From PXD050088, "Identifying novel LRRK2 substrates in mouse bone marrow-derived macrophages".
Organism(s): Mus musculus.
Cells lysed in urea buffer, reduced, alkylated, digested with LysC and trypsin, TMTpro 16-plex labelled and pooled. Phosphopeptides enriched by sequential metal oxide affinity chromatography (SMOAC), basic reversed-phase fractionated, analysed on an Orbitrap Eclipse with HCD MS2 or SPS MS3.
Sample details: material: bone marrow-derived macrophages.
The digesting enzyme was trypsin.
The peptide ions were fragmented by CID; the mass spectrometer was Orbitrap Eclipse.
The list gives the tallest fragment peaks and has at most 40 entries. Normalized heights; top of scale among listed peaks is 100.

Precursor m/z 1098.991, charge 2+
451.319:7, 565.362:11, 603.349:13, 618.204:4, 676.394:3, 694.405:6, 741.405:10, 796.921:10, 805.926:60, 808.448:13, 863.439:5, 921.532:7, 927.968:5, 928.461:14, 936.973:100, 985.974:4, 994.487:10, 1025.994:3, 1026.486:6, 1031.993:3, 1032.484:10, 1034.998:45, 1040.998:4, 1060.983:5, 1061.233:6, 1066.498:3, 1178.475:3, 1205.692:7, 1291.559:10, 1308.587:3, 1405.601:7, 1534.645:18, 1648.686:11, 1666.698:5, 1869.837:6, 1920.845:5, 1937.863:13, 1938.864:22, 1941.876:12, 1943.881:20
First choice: (+42.01)-S(+79.97)DFDEFERQLNENK(+304.21)
Reliability: firm
Chemical formula: C85[13C]7H139N22[15N]2O36P; Bond coverage: 11 of 13; Source protein: Splicing factor U2AF 65 kDa subunit (U2af2, P26369); Position in protein: 2-15; Measured neutral mass: 2195.967 Da; Order taken from the database: F6-E7, R8-Q9
Fragment matches: 451.319 [y1]; 565.362 [y2]; 603.349 [y7++]; 618.204 [b5-H3PO4]; 676.394 [y3-H2O]; 694.405 [y3]; 741.405 [y9++]; 796.921 [y10-H2O++]; 805.926 [y10++]; 808.448 [y4]; 863.439 [y11++]; 921.532 [y5]; 927.968 [y12-H2O++]; 928.461 [y12-NH3++]; 936.973 [y12++]; 985.974 [y13-NH3++]; 994.487 [y13++]; 1178.475 [b9-H3PO4]; 1205.692 [y7]; 1291.559 [b10-H3PO4]; 1405.601 [b11-H3PO4]; 1534.645 [b12-H3PO4]; 1648.686 [b13-H3PO4]